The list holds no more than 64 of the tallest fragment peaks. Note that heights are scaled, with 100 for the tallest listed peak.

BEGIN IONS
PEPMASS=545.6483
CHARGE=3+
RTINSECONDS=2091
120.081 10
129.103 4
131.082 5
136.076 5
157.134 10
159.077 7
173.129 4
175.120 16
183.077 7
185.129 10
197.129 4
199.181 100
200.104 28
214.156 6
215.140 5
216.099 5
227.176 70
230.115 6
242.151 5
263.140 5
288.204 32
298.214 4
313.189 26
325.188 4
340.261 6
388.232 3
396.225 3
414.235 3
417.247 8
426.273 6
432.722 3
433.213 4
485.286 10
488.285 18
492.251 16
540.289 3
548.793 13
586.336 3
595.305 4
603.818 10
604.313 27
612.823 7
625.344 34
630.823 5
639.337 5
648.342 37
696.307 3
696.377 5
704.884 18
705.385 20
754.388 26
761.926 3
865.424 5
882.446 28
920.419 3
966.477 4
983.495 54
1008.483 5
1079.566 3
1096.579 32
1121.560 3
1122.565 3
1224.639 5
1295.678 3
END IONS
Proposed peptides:
- LLIAQLTQEHAEIR (confidence 0.99)
PTMs: none
Formula: C72H123N21O22
Monoisotopic mass: 1633.9152 Da
Precursor mass error: +4.8 ppm
Explained intensity: 87%
Bond coverage: 12 of 13
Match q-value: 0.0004
From protein: UV-stimulated scaffold protein A (UVSSA, Q2YD98)
Species: Homo sapiens
Precursor neutral mass: 1633.923 Da
Annotated peaks: 157.134 = int(IA-CO); 175.120 = y(1); 185.129 = int(IA); 197.129 = int(LT-H2O); 199.181 = a(2); 200.104 = int(AQ); 214.156 = int(QL-CO); 215.140 = int(LT); 227.176 = b(2); 230.115 = int(TQ); 242.151 = int(QL); 288.204 = y(2); 298.214 = int(LIA); 313.189 = int(IAQ); 340.261 = b(3); 414.235 = int(AQLT); 417.247 = y(3); 426.273 = int(LIAQ); 432.722 = y(7)-H2O++; 433.213 = y(7)-NH3++; 488.285 = y(4); 492.251 = y(8)++; 548.793 = y(9)++; 603.818 = y(10)-H2O++; 604.313 = y(10)-NH3++; 612.823 = y(10)++; 625.344 = y(5); 639.337 = y(11)-H2O++; 648.342 = y(11)++; 696.377 = y(12)-NH3++; 704.884 = y(12)++; 705.385 = y(12)++ isotope; 754.388 = y(6); 865.424 = y(7)-NH3; 882.446 = y(7); 966.477 = y(8)-NH3; 983.495 = y(8); 1096.579 = y(9); 1224.639 = y(10); 1295.678 = y(11)

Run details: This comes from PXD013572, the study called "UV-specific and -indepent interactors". Derived from Homo sapiens. Sample conditions: strain: U2OS Flp-In/T-REx; material: cells, chromatin-enriched fraction; treatment: UV-C irradiation; dose: 20 J/m2; time: 1 h after UV; medium: DMEM with 10% fetal bovine serum. The peptides come from proteins digested with trypsin. MS/MS on Q Exactive, fragmentation by HCD.